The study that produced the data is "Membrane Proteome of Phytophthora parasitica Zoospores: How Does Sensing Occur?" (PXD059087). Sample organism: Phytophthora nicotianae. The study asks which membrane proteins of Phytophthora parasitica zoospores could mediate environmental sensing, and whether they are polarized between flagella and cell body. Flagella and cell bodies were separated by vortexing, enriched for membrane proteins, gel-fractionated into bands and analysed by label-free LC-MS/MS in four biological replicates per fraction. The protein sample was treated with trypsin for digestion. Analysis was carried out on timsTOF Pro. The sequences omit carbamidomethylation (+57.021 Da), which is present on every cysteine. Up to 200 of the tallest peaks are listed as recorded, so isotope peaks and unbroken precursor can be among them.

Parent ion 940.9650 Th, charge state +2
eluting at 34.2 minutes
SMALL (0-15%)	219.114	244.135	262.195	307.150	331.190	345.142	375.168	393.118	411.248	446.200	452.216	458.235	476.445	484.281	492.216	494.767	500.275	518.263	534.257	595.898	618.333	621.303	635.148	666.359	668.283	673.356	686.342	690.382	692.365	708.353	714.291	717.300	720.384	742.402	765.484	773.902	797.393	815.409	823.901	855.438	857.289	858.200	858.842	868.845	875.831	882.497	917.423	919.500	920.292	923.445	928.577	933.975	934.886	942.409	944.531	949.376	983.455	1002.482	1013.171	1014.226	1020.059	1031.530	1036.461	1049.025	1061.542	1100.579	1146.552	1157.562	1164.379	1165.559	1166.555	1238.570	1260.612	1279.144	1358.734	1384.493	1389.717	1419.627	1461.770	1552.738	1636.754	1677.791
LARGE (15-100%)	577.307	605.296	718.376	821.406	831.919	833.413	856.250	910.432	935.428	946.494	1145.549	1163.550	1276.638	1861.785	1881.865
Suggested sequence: AFSDALLDLNTTDEEVK
Probability correct: 90%
Intensity explained: 38% | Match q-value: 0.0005 | Measured neutral mass: 1879.915 Da | Order not shown by the fragments: A1-F2, S3-A5, T11-K17
Peak identities:
m/z 219.114: b2
m/z 492.216: b5
m/z 605.296: b6
m/z 690.382: a7
m/z 718.376: b7
m/z 815.409: b8-H2O
m/z 821.406: y7
m/z 831.919: y15 2+
m/z 833.413: b8
m/z 917.423: y8-H2O
m/z 935.428: y8
m/z 946.494: b9
m/z 1145.549: y10-H2O
m/z 1146.552: y10-H2O isotope
m/z 1163.550: y10
m/z 1276.638: y11
m/z 1389.717: y12